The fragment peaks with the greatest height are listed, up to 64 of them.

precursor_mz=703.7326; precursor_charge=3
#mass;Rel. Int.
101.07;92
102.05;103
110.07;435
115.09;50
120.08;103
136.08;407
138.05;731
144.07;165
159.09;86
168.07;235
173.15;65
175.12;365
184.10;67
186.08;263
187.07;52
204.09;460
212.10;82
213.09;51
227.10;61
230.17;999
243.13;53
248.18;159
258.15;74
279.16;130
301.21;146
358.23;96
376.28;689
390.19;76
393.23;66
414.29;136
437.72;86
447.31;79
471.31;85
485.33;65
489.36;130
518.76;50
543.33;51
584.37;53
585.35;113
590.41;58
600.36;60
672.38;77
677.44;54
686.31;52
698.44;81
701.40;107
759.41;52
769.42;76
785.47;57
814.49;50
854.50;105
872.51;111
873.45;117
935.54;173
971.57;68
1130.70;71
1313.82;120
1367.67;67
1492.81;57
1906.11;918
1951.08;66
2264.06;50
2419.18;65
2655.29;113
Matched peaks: [(376.28, "y1"), (489.36, "y2"), (590.41, "y3"), (677.44, "y4"), (935.54, "y8"), (1492.81, "y15"), (301.21, "b1"), (414.29, "b2"), (471.31, "b3"), (585.35, "b5"), (698.44, "b6"), (785.47, "b7"), (872.51, "b8"), (971.57, "b9"), (854.50, "b8-18"), (138.05, "ox HexNAc fragment"), (144.07, "ox HexNAc fragment"), (168.07, "ox HexNAc-2H2O"), (186.08, "ox HexNAc-H2O"), (204.09, "ox HexNAc"), (1906.11, "Y0"), (258.15, "GLS internal"), (230.17, "whole tag")]
Proposed sequence: [TMT6plex]-AIGGGLSSVGGGSSTIK[TMT6plex] + O-linked sugar of composition HexNAc1 (+203.079 Da) (site open) [high]
Measured neutral mass: 2108.176 Da

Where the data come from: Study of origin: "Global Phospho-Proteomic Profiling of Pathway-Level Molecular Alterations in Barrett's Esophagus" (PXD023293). The sample material stems from Homo sapiens. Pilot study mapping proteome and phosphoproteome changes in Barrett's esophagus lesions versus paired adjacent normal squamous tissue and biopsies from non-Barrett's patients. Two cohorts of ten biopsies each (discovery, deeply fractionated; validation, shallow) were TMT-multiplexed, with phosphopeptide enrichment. Sample conditions: material: esophageal biopsy; multiplexed: Barrett's esophagus, paired adjacent normal and non-Barrett's control biopsies. Protease used: trypsin. Which instrument? Q Exactive HF-X. The peak lists were processed by MaxQuant, which moves fragments of known charge to their 1+ m/z.